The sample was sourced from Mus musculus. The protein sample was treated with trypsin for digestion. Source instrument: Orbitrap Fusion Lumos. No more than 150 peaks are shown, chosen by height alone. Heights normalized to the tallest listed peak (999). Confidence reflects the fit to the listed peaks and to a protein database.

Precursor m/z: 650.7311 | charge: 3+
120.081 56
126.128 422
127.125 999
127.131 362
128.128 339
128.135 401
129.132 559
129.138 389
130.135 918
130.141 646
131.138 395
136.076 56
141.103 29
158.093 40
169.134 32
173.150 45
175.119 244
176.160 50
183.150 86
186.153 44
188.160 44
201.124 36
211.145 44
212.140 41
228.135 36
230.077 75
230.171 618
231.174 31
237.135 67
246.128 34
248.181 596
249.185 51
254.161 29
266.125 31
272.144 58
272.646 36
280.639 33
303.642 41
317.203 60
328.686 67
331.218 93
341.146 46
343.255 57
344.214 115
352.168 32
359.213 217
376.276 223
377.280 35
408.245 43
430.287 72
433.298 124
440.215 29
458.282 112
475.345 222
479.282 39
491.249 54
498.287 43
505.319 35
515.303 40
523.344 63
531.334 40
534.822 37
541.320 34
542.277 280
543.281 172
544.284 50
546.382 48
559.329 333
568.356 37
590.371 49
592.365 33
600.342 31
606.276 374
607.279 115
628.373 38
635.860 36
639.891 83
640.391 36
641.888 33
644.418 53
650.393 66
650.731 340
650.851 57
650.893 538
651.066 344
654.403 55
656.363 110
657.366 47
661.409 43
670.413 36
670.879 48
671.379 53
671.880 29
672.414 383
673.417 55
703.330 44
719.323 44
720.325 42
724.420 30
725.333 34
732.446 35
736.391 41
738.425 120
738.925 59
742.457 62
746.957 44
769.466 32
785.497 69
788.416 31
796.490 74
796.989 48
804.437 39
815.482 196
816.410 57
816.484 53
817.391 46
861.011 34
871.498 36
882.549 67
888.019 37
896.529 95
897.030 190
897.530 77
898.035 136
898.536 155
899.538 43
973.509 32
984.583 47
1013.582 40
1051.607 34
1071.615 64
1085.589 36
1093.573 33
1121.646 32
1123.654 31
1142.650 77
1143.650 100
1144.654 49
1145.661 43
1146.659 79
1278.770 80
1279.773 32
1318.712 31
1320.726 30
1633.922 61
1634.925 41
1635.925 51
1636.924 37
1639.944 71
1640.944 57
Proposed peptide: (tmt)-EVTLPLPRPQDVK(tmt)
Posterior probability: 99%
Alternatives: n/a
Modified residues: a TMT 6/10/11-plex tag on the N-terminus and a TMT 6/10/11-plex tag on K13 | Molecular formula: C83[13C]8H154N20[15N]2O24 | Bonds covered: 10 of 12 | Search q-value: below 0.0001 | Source protein: Collagen alpha-1(XII) chain (Col12a1, Q60847) | Species: Mus musculus | Neutral mass: 1949.171 Da | Stretches of unproven order: P7-R8, P9-Q10
Identified fragments: tag reporter (126.128), tag reporter (127.125), tag reporter (127.131), tag reporter (128.128), tag reporter (128.135), tag reporter (129.132), tag reporter (129.138), tag reporter (130.135), tag reporter (130.141), tag reporter (131.138), intact tag (230.171), intact tag iso1 (231.174), a1 (331.218), internal-PQD (341.146), b1 (359.213), y1 (376.276), y1 iso1 (377.280), y5 2+ (408.245), a2 (430.287), internal-PQDV (440.215), b2 (458.282), y2 (475.345), a3 (531.334), y7 2+ (534.822), b3-H2O (541.320), b3 (559.329), b8 2+ (568.356), y3 (590.371), y9 2+ (639.891), y9 2+ iso1 (640.391), a4 (644.418), prec 3+ (650.731), prec 3+ iso1 (651.066), b4-H2O (654.403), b4 (672.414), b4 iso1 (673.417), b11 2+ (738.425), b11 2+ iso1 (738.925), y11 2+ (746.957), b5 (769.466), y12 2+ (796.490), y12 2+ iso1 (796.989), y5 (815.482), y5 iso1 (816.484), b6 (882.549), y7-NH3 (1051.607), y9 (1278.770), y9 iso1 (1279.773)